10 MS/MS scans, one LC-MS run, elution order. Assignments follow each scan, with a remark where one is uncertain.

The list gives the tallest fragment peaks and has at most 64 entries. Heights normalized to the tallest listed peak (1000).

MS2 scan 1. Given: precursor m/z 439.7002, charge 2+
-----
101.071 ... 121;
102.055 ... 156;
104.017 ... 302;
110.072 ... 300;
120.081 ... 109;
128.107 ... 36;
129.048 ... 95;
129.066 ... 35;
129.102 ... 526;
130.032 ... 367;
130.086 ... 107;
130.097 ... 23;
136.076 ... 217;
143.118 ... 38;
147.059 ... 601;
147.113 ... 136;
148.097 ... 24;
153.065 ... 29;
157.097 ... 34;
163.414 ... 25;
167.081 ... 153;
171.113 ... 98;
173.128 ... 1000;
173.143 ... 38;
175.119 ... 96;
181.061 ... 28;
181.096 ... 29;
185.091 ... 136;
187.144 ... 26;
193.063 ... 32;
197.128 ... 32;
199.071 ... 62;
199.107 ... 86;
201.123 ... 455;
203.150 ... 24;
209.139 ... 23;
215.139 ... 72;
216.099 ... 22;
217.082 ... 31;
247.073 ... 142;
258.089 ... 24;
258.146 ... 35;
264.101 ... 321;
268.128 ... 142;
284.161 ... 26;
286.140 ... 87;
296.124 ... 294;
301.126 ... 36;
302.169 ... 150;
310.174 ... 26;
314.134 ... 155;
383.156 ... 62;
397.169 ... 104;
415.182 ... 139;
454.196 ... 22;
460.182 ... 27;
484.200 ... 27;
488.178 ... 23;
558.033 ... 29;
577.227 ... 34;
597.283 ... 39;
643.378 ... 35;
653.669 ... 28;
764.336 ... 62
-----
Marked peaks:
264.101 → y2
577.227 → y5
201.123 → b2
302.169 → b3
284.161 → b3-H2O
597.283 → b6-H2O
173.128 → a2
268.128 → internal TPS-H2O
286.140 → internal TPS
296.124 → internal PSE-H2O
314.134 → internal PSE
415.182 → internal TPSE
488.178 → internal PSEC[+71.0371]
102.055 → imm. E
Candidate sequences: {"TVTPSEC[+71.0371]A": "85%"}

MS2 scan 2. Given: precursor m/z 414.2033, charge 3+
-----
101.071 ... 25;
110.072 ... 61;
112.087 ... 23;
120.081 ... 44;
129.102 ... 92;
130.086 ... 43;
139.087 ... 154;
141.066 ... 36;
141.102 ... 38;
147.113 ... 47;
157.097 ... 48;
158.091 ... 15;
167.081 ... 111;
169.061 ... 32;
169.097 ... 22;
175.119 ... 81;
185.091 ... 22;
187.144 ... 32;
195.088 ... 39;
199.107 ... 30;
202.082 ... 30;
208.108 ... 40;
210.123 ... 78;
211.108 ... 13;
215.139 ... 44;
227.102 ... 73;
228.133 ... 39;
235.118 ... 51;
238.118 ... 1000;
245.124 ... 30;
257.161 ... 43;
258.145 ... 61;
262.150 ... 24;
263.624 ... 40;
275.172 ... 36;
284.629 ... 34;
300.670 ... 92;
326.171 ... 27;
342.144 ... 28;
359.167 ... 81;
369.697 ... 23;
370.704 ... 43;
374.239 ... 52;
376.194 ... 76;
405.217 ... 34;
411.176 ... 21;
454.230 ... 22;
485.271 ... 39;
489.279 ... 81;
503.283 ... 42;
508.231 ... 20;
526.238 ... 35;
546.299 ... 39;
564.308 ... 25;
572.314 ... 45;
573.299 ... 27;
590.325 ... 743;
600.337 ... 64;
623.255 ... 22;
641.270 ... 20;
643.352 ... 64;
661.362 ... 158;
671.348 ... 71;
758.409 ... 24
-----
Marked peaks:
147.113 → y1
275.172 → y2
374.239 → y3
503.283 → y4
600.337 → y5
300.670 → y5++
641.270 → b6
129.102 → y1-H2O
130.086 → y1-NH3
257.161 → y2-H2O
258.145 → y2-NH3
485.271 → y4-H2O
623.255 → b6-H2O
185.091 → a2
101.071 → imm. Q
110.072 → imm. H
120.081 → imm. F
Candidate sequences: {"DPHGFSPEVQK": "90%"}

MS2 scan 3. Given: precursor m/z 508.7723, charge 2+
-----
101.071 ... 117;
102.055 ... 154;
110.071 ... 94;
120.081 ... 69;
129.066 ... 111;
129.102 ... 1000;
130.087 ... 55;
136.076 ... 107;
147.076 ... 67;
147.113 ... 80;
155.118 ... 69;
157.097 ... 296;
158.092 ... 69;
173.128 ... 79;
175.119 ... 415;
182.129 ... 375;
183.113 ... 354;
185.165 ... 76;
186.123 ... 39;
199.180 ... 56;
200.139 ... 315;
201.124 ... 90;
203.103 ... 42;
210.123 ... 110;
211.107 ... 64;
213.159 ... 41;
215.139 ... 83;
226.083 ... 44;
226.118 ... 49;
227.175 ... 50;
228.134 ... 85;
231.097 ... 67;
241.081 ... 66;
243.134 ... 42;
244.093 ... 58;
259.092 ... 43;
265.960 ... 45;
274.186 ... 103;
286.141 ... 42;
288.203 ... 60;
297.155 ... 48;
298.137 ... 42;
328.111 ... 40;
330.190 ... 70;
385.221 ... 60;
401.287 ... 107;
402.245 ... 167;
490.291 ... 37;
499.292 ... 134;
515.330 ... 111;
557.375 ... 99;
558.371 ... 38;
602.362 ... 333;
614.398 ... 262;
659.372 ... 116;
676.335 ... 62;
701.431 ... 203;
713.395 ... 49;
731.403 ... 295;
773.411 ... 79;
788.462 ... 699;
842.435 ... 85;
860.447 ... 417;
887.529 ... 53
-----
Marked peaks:
175.119 → y1
274.186 → y2
402.245 → y3
515.330 → y4
602.362 → y5
731.403 → y6
860.447 → y7
157.097 → b2
286.141 → b3
158.092 → y1-NH3
385.221 → y3-NH3
713.395 → y6-H2O
129.102 → a2
101.071 → imm. Q
102.055 → imm. E
Candidate sequences: {"GVEESLQVR": "99%"}
Likely interfering peptide: QVSSGGVLLR (2+), giving b2 228.134, y2 288.203, y3 401.287, y5 557.375, y6 614.398, y7 701.431, y8 788.462, y9 887.529

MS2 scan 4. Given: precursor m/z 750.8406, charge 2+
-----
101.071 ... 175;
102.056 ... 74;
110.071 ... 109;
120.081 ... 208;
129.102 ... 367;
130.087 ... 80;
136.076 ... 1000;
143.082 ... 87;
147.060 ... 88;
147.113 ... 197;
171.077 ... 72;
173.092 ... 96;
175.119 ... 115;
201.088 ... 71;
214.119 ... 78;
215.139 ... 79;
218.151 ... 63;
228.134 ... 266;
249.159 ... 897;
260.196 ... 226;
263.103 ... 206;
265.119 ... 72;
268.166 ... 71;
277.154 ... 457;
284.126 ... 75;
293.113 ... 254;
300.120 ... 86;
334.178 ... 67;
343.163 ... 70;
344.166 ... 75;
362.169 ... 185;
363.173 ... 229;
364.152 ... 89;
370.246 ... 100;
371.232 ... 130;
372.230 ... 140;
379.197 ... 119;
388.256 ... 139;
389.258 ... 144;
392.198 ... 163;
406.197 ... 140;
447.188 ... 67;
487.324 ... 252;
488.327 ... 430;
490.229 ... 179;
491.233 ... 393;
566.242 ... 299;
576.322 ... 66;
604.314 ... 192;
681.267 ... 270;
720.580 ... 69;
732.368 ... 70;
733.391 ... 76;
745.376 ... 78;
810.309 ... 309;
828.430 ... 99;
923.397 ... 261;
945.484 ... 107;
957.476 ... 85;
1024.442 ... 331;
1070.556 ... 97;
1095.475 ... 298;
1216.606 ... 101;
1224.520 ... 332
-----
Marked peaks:
147.113 → y1
218.151 → y2
392.198 → y3
566.242 → y4
681.267 → y5
810.309 → y6
923.397 → y7
1024.442 → y8
1095.475 → y9
1224.520 → y10
277.154 → b2
406.197 → b3
129.102 → y1-H2O
130.087 → y1-NH3
249.159 → a2
173.092 → internal AT
201.088 → internal EA
215.139 → internal TL
265.119 → internal YE-CO
293.113 → internal YE
364.152 → internal YEA
102.056 → imm. E
136.076 → imm. Y
Candidate sequences: {"IYEATLEDC[+71.0371]C[+71.0371]AK": "45%", "LYEATLEDC[+71.0371]C[+71.0371]AK": "45%"}
The I/L forms fit the peaks equally well.

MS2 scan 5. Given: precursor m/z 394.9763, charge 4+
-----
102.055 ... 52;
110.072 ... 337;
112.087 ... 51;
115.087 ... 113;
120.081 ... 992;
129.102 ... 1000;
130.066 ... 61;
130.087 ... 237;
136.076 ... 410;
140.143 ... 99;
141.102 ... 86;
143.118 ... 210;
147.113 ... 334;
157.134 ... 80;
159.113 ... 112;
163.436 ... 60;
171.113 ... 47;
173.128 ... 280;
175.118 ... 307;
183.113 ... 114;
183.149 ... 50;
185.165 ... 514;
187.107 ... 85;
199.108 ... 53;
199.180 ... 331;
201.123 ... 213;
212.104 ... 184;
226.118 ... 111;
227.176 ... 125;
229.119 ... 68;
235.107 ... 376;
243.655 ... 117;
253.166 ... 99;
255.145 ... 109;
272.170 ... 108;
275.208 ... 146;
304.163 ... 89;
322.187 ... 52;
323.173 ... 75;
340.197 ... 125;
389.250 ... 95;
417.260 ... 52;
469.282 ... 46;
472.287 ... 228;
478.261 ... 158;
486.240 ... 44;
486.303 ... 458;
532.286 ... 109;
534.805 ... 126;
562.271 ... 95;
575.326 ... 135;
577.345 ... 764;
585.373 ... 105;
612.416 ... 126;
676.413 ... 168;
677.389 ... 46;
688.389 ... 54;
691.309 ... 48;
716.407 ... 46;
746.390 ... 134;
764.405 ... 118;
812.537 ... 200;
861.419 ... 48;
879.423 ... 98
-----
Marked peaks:
147.113 → y1
275.208 → y2
389.250 → y3
486.303 → y4
243.655 → y4++
585.373 → y5
229.119 → b2
129.102 → y1-H2O
130.087 → y1-NH3
201.123 → a2
340.197 → internal PNK
417.260 → internal FLR
532.286 → internal DFLR
112.087 → imm. R-NH3
120.081 → imm. F
136.076 → imm. Y
Candidate sequences: {"LDFLRPYSVPNKK": "99%"}

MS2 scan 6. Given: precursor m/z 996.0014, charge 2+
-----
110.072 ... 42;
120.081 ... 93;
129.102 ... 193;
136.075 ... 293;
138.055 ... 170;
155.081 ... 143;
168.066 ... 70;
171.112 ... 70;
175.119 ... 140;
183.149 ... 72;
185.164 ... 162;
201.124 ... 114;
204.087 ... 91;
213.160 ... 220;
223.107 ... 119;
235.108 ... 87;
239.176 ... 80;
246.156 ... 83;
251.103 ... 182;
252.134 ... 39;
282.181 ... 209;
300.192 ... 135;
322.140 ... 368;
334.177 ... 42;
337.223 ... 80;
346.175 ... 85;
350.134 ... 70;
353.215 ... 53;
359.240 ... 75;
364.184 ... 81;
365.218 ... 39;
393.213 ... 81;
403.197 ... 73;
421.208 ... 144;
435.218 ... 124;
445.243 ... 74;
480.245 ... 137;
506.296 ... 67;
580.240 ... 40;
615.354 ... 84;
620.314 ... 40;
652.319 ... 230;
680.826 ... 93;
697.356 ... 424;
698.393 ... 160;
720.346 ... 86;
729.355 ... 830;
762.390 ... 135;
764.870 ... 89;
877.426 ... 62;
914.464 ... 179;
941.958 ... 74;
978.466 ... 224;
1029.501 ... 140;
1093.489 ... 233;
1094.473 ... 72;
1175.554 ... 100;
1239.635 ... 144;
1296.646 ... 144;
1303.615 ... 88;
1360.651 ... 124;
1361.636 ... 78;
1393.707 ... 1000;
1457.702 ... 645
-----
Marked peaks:
175.119 → y1
246.156 → y2
359.240 → y3
615.354 → y5
762.390 → y6
877.426 → y7
978.466 → y8
1093.489 → y9
652.319 → y11++
1360.651 → y12
680.826 → y12++
1457.702 → y13
729.355 → y13++
764.870 → y14++
213.160 → b2
300.192 → b3
698.393 → y6-CH4SO
914.464 → y8-CH4SO
1029.501 → y9-CH4SO
1239.635 → y11-CH4SO
1296.646 → y12-CH4SO
1393.707 → y13-CH4SO
697.356 → y13-CH4SO++
720.346 → y13-H2O++
282.181 → b3-H2O
445.243 → b4-H2O
185.164 → a2
155.081 → internal PG
201.124 → internal LS
223.107 → internal SY-CO
235.108 → internal YA
251.103 → internal SY
252.134 → internal PGP
322.140 → internal SYA
346.175 → internal LSY-H2O
364.184 → internal LSY
365.218 → internal PGPL
480.245 → internal PGPLD
136.075 → imm. Y
Candidate sequences: {"VLSYAPGPLDTDM[+15.9949]QQIAR": "99%"}

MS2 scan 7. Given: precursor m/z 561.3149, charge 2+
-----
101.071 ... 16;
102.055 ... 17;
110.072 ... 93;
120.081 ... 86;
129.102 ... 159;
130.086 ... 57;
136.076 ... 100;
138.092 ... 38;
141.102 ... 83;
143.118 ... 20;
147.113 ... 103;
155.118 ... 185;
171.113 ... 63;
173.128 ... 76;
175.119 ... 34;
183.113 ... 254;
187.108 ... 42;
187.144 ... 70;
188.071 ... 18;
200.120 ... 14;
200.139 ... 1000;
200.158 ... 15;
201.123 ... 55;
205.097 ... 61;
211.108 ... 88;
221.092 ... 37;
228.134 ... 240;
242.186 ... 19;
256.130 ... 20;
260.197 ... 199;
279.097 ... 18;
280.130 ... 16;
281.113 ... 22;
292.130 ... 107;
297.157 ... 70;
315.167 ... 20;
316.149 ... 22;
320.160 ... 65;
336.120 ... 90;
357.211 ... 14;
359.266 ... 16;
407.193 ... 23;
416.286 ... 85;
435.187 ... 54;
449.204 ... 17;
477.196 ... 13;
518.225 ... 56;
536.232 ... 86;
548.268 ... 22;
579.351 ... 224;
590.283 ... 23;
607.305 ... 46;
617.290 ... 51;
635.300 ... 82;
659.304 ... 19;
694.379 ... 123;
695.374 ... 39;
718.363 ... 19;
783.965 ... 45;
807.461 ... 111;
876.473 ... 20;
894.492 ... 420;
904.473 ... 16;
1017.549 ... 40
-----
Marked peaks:
147.113 → y1
260.197 → y2
359.266 → y3
416.286 → y4
579.351 → y5
694.379 → y6
807.461 → y7
894.492 → y8
228.134 → b2
315.167 → b3
129.102 → y1-H2O
130.086 → y1-NH3
242.186 → y2-H2O
211.108 → b2-NH3
297.157 → b3-H2O
200.139 → a2
173.128 → internal LS-CO
183.113 → internal LS-H2O
201.123 → internal LS
221.092 → internal YG
279.097 → internal DY
316.149 → internal SLD
320.160 → internal YGV
336.120 → internal DYG
435.187 → internal DYGV
449.204 → internal LDYG
136.076 → imm. Y
Candidate sequences: {"NLSLDYGVLK": "99%"}

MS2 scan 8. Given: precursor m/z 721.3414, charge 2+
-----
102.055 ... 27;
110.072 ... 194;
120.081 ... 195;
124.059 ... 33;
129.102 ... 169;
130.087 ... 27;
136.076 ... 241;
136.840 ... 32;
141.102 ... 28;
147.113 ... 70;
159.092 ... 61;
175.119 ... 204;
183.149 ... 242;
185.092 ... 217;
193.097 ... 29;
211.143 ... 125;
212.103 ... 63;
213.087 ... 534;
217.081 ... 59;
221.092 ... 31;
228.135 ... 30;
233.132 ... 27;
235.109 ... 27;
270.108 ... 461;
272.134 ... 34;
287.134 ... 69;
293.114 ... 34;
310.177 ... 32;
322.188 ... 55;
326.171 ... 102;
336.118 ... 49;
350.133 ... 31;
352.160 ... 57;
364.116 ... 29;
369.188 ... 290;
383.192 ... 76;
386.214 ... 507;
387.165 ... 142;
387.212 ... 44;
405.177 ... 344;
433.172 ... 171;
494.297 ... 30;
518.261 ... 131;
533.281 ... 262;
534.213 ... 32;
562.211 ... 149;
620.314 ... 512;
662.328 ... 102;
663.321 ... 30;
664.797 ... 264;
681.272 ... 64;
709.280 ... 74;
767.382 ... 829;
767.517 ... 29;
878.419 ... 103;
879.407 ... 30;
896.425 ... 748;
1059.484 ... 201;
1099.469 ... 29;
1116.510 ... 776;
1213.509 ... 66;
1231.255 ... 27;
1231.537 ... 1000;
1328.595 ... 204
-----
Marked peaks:
175.119 → y1
386.214 → y3
533.281 → y4
620.314 → y5
767.382 → y6
896.425 → y7
1059.484 → y8
1116.510 → y9
1231.537 → y10
1328.595 → y11
664.797 → y11++
211.143 → b2
326.171 → b3
383.192 → b4
272.134 → y2-NH3
369.188 → y3-NH3
878.419 → y7-H2O
183.149 → a2
185.092 → internal PD-CO
193.097 → internal GY-CO
212.103 → internal PN
213.087 → internal PD
221.092 → internal GY
235.109 → internal FS
270.108 → internal PDG
293.114 → internal YE
336.118 → internal DGY
350.133 → internal GYE
433.172 → internal PDGY
562.211 → internal PDGYE
709.280 → internal PDGYEF
102.055 → imm. E
120.081 → imm. F
136.076 → imm. Y
Candidate sequences: {"LPDGYEFSFPNR": "99%"}

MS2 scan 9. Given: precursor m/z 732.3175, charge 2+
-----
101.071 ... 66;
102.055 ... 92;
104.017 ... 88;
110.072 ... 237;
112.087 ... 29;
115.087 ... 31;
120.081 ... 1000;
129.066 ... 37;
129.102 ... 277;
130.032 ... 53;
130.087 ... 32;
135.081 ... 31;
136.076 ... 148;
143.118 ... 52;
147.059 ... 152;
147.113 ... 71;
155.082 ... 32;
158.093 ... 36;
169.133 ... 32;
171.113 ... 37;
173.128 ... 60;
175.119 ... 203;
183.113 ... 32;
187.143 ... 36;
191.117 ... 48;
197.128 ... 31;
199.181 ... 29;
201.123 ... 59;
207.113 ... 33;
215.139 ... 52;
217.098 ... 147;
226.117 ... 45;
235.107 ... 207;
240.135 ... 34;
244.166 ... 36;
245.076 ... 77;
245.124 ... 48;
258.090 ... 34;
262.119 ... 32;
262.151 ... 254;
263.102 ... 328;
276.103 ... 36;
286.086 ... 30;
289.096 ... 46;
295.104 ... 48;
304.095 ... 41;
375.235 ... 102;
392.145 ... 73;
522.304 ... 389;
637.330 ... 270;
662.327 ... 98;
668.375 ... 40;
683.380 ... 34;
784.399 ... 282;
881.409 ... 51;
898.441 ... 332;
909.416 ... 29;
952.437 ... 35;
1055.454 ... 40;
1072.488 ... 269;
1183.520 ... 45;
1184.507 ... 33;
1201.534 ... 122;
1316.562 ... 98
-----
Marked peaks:
175.119 → y1
262.151 → y2
375.235 → y3
522.304 → y4
637.330 → y5
784.399 → y6
898.441 → y7
1072.488 → y8
1201.534 → y9
1316.562 → y10
263.102 → b2
392.145 → b3
158.093 → y1-NH3
245.124 → y2-NH3
881.409 → y7-NH3
1055.454 → y8-NH3
1183.520 → y9-H2O
1184.507 → y9-NH3
235.107 → a2
173.128 → internal IS-CO
183.113 → internal IS-H2O
201.123 → internal IS
245.076 → internal DE
262.119 → internal NF
276.103 → internal EC[+71.0371]-CO
286.086 → internal EC[+71.0371]-H2O
289.096 → internal C[+71.0371]N
304.095 → internal EC[+71.0371]
102.055 → imm. E
112.087 → imm. R-NH3
120.081 → imm. F
Candidate sequences: {"FDEC[+71.0371]NFDFISR": "90%"}

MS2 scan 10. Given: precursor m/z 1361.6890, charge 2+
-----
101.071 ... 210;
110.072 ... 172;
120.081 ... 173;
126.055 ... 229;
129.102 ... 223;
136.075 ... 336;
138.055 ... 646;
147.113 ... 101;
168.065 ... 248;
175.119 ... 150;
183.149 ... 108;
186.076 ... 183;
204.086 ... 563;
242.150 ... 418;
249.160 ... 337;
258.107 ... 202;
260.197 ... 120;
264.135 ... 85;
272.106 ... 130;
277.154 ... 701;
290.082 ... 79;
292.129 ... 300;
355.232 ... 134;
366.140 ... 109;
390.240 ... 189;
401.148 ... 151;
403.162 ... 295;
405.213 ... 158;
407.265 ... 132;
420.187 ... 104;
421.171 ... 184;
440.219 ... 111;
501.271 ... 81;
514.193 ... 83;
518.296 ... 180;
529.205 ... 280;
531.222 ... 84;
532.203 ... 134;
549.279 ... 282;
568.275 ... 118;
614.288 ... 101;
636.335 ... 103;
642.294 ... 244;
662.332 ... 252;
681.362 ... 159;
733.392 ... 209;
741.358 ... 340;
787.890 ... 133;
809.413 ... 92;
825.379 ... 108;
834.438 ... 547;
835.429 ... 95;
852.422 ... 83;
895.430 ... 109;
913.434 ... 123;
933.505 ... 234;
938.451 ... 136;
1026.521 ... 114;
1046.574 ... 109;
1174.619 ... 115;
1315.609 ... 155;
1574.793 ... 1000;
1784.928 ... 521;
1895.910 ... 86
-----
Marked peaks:
147.113 → y1
260.197 → y2
733.392 → y6
834.438 → y7
933.505 → y8
1574.793 → y13
787.890 → y13++
1784.928 → y15
277.154 → b2
390.240 → b3
518.296 → b4
681.362 → b5
809.413 → b6
938.451 → b7
129.102 → y1-H2O
835.429 → y14-H2O++
501.271 → b4-NH3
249.160 → a2
242.150 → internal LQ
258.107 → internal QE
264.135 → internal QY-CO
272.106 → internal PC[+71.0371]
290.082 → internal C[+71.0371]D
292.129 → internal QY
355.232 → internal LLQ
401.148 → internal PC[+71.0371]E
403.162 → internal LC[+71.0371]D
405.213 → internal LQY
420.187 → internal QYQ
421.171 → internal YQE
529.205 → internal PC[+71.0371]EQ
642.294 → internal PC[+71.0371]EQL
741.358 → internal PC[+71.0371]EQLV
101.071 → imm. Q
136.075 → imm. Y
Candidate sequences: {"YLLQYQEPIPC[+71.0371]EQLVTALC[+71.0371]DIK": "90%"}

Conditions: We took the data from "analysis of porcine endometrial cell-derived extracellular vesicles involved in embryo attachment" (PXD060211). organism=Sus scrofa domesticus. Sample conditions: strain: primary endometrial cells; material: extracellular vesicles from cell culture medium; medium: DMEM without fetal bovine serum. The digestion used trypsin. Measured on Q Exactive.